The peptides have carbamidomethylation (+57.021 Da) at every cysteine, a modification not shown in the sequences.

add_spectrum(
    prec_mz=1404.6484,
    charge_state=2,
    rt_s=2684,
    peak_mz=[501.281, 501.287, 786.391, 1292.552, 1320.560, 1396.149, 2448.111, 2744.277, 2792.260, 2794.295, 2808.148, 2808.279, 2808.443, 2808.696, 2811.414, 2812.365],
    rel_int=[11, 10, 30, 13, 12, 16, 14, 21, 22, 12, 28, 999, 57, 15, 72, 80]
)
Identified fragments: 501.281 (y_4) | 786.391 (y_7 +GPM) | 2448.111 (y_24) | 1292.552 (b_13) | 1396.149 (precursor-17^2) | 2808.279 (precursor)
Candidate: NM[Oxidation]VTGAAQM[Oxidation]DGAILVCAATDGPMPQTR
Match probability: 0.55
Close rivals: -
Observed mass: 2807.282 Da

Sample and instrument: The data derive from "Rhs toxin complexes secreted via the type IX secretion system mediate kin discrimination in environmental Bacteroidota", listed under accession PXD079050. The analysed material came from Chryseobacterium nematophagum. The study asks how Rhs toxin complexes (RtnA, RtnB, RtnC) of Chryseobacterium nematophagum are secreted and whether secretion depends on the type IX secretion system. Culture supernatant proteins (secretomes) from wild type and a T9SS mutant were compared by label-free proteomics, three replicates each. The sample: material: culture supernatant (secreted proteins); time: overnight culture; extract: TCA precipitation. The enzyme used for digestion was trypsin. Spectra from timsTOF HT.